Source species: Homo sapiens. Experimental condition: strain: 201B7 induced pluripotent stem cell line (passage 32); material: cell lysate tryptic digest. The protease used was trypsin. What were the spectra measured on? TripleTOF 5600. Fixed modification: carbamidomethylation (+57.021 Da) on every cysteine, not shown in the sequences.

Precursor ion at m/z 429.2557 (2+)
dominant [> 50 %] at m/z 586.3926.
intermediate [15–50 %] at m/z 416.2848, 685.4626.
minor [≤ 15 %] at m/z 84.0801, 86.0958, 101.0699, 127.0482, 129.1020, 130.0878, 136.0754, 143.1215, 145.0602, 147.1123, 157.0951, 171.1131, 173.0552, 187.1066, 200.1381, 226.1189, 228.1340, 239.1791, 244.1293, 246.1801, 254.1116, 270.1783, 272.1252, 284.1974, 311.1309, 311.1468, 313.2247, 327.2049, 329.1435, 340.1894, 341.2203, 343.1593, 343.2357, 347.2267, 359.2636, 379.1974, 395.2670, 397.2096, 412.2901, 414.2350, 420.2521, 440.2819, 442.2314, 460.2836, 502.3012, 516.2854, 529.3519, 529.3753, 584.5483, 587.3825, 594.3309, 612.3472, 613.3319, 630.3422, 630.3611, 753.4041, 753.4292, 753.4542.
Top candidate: GDVGLGLVK
Confidence: 0.99
Other possibilities: -
Modifications: none | Monoisotopic mass: 856.5018 Da | Mass error: -5.8 ppm | Explained intensity: 75% | Bond coverage: 7 of 8 | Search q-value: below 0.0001 | From protein: Staphylococcal nuclease domain-containing protein 1 (SND1, Q7KZF4) | Location: 849-857
Ions assigned: 586.39 -> y6 | 685.46 -> y7 | 416.28 -> y4 | 529.38 -> y5 | 246.18 -> y2 | 343.24 -> y7²⁺ | 272.13 -> b3 | 173.06 -> b2 | 341.22 -> GLGL internal | 147.11 -> y1 | 228.13 -> GLG internal | 86.10 -> imm(L/I) | 244.13 -> a3 | 420.25 -> parent-H2O²⁺ | 329.14 -> b4 | 442.23 -> b5 | 327.20 -> VGLG internal | 414.24 -> a5 | 129.10 -> y1-H2O | 145.06 -> a2 | 311.13 -> b4-H2O | 130.09 -> y1-NH3 | 359.26 -> y3 | 612.35 -> b7 | 84.08 -> imm(K-NH3) | 594.33 -> b7-H2O | 284.20 -> LGL internal | 171.11 -> GL internal | 254.11 -> b3-H2O